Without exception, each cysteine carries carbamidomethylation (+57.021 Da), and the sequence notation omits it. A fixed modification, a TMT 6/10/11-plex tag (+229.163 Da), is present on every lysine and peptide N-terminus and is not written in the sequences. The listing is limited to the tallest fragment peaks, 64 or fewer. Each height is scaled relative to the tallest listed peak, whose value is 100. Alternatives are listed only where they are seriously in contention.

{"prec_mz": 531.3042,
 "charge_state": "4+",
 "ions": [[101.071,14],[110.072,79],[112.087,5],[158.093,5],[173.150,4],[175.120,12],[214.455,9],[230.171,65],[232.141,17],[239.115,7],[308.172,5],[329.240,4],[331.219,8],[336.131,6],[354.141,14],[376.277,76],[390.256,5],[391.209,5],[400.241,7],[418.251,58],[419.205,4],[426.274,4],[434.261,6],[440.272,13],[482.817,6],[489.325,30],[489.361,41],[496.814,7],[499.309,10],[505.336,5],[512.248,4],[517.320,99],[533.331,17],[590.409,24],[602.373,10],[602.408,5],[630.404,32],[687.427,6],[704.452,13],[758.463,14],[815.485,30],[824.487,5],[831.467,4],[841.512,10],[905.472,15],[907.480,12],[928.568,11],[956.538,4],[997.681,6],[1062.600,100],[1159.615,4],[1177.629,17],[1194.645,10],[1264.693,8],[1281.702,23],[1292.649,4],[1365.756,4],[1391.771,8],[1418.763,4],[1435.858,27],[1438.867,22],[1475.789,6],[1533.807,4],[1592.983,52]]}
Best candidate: TSVIQGIHTDHNTLK (prob. 0.99)
Calculated monoisotopic mass: 2121.1948 Da
Share of listed intensity explained: 64%
Protein: Complex III assembly factor LYRM7 (LYRM7, Q5U5X0)
Neutral mass: 2121.188 Da
Order not fixed by the main ion series: H8-T9
Marked peaks:
- b3, 517.320
- H immonium, 110.072
- y1, 376.277
- intact tag, 230.171
- b2, 418.251
- y2, 489.361
- b4, 630.404
- a3, 489.325
- b6, 815.485
- y3, 590.409
- b10, 1281.702
- y8-NH3, 1177.629
- Q immonium, 101.071
- int(HTD), 354.141
- b5, 758.463
- y4, 704.452
- b7, 928.568
- b3-H2O, 499.309
- y8, 1194.645
- y5, 841.512
- b1, 331.219
- b2-H2O, 400.241
- int(HT), 239.115
- y11-NH3, 1475.789
- int(HTD-H2O), 336.131
- y4-NH3, 687.427
- int(GIH), 308.172
- a4, 602.408
- a2, 390.256
- y5-NH3, 824.487
- y6, 956.538
- b11, 1418.763

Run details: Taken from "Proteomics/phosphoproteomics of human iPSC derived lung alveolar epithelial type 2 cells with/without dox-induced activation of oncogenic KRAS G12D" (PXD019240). The sample analysed here came from Homo sapiens. The digestion used trypsin. Run on Q Exactive HF-X. The peak lists were processed by MaxQuant, which moves fragments of known charge to their 1+ m/z.